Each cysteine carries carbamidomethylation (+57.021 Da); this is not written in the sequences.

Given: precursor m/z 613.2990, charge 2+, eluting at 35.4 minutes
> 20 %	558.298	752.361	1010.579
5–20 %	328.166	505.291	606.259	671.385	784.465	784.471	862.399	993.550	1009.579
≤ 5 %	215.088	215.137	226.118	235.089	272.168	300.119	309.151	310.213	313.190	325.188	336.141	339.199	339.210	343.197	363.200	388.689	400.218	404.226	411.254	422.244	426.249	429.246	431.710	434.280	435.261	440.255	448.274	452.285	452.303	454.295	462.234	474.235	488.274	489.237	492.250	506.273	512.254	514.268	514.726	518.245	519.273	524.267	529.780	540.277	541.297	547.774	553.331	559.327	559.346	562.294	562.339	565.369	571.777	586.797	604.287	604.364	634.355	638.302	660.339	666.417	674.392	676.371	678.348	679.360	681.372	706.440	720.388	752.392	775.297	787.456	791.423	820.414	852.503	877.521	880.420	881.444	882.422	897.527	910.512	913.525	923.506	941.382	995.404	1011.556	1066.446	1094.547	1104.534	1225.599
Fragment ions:
524.267 → y4
752.361 → y6
880.420 → y7
1094.547 → y9
547.774 → y9^2
474.235 → b4
862.399 → y7-H2O
431.710 → y7-H2O^2
328.166 → b3-H2O
604.287 → p-H2O^2
Peptide: MTLQPMTFEK 99%
Modified residues: none; Elemental formula: C54H88N12O16S2; Calculated mass: 1224.5883 Da; Precursor mass error: -3.9 ppm; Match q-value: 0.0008; From protein: Glycerol-3-phosphate dehydrogenase [NAD(P)+] (gpsA, A0A0H3C4E8); Residues: 1-10; Species: Caulobacter vibrioides; Residues whose order the peaks leave open: T2-L3, P5-M6, T7-K10
Probably co-isolated: TLPQLIGGATPR, 2+, precursor 612.36. Ions: b2 215.137, y2 272.168, b5 553.331, y6 558.298, b6 666.417, y7 671.385, y8 784.465, y10 1009.579

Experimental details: Organism(s): Caulobacter vibrioides NA1000. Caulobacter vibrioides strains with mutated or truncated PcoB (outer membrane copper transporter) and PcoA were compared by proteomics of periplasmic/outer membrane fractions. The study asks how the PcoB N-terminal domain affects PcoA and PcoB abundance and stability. Sample conditions: strain: NA1000; medium: PYE. Proteins were proteolysed with trypsin. Recorded on timsTOF Pro.